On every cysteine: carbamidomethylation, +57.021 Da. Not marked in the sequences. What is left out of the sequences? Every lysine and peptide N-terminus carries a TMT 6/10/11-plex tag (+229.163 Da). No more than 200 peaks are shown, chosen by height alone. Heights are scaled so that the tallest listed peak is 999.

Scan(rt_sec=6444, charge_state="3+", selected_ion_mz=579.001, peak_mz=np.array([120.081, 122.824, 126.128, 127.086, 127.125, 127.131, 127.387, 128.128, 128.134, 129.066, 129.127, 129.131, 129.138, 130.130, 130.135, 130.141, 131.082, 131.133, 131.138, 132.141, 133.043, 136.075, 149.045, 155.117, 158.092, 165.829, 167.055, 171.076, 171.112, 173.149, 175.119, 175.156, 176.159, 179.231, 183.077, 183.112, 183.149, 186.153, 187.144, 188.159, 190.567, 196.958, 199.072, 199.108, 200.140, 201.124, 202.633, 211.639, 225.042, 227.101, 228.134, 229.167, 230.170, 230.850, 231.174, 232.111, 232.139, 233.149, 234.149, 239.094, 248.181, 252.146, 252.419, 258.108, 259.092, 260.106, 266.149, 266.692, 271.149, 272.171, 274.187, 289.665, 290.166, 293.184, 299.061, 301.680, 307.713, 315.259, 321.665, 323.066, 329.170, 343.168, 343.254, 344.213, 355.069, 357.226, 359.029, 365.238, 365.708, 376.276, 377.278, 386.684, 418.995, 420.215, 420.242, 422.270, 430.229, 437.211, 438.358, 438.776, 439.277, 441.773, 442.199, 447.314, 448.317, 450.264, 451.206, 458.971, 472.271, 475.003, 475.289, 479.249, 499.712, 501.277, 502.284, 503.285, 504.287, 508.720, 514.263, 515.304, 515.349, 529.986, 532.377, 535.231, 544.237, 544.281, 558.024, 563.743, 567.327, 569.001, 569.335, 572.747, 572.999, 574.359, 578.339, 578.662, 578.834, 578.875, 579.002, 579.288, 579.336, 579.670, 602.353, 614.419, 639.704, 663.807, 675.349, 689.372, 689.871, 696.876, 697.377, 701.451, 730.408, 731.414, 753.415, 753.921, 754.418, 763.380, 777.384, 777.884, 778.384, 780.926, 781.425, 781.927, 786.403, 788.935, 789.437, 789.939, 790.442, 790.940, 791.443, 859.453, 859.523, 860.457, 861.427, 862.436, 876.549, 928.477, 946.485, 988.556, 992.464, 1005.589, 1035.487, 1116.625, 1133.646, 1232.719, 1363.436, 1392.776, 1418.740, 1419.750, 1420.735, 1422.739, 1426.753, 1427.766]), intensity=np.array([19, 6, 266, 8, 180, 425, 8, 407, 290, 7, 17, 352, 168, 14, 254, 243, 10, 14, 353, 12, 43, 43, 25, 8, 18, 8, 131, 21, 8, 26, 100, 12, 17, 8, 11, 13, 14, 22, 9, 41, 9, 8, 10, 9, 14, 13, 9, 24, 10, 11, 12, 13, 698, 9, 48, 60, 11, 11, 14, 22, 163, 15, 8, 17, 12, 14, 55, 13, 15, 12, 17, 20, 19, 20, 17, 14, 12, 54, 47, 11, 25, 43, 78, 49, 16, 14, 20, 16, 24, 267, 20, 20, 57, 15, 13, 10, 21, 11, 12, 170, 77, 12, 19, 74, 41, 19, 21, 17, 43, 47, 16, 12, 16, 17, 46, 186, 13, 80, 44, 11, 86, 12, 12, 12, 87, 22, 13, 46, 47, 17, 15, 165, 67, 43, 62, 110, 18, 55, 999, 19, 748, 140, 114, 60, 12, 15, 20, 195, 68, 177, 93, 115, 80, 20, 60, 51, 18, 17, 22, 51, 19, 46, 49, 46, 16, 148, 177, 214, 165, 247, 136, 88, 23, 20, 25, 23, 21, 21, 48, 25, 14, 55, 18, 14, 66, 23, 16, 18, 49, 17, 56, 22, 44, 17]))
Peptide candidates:
  LCVQESASVRK [0.99]
Elemental formula: C68[13C]8H133N19[15N]2O22S | Theoretical neutral mass: 1733.9864 Da | Matched intensity: 61% | Bonds covered: 8 of 10 | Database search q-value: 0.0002 | Species: Homo sapiens | Observed mass: 1733.981 Da
What each peak is: 126.13 tag reporter, 127.13 tag reporter, 127.13 tag reporter, 128.13 tag reporter, 128.13 tag reporter, 129.13 tag reporter, 129.13 tag reporter, 129.14 tag reporter, 130.13 tag reporter, 130.14 tag reporter, 130.14 tag reporter, 131.13 tag reporter, 131.14 tag reporter, 132.14 tag reporter+i, 133.04 immonium C(cam), 230.17 intact tag, 231.17 intact tag+i, 266.69 y(2)(2+), 307.71 y(3)-NH3(2+), 315.26 a(1), 343.25 b(1), 376.28 y(1), 377.28 y(1)+i, 438.78 y(6)(2+), 439.28 y(6)(2+)+i, 475.29 a(2), 503.29 b(2), 504.29 b(2)+i, 515.35 y(2)-NH3, 532.38 y(2), 567.33 y(8)(2+), 573.00 precursor-H2O(3+), 574.36 a(3), 579.00 precursor(3+), 579.34 precursor(3+)+i, 579.67 precursor(3+)+2i, 602.35 b(3), 614.42 y(3)-NH3, 696.88 y(10)(2+), 697.38 y(10)(2+)+i, 701.45 y(4)-NH3, 730.41 b(4), 731.41 b(4)+i, 859.45 b(5), 859.52 y(6)-NH3, 860.46 b(5)+i, 876.55 y(6), 928.48 b(6)-H2O, 946.49 b(6), 988.56 y(7)-NH3, 1005.59 y(7), 1116.63 y(8)-NH3, 1133.65 y(8), 1232.72 y(9)

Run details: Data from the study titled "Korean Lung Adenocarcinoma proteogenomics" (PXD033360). This sample is of Homo sapiens origin. Experimental condition: material: lung tissue; clinical group: never-smoker lung adenocarcinoma without EGFR or ALK alteration; extract: tryptic peptides, high-pH reversed-phase fraction, global proteome; fraction: 9. For digestion, trypsin was used. Acquired on Q Exactive with HCD.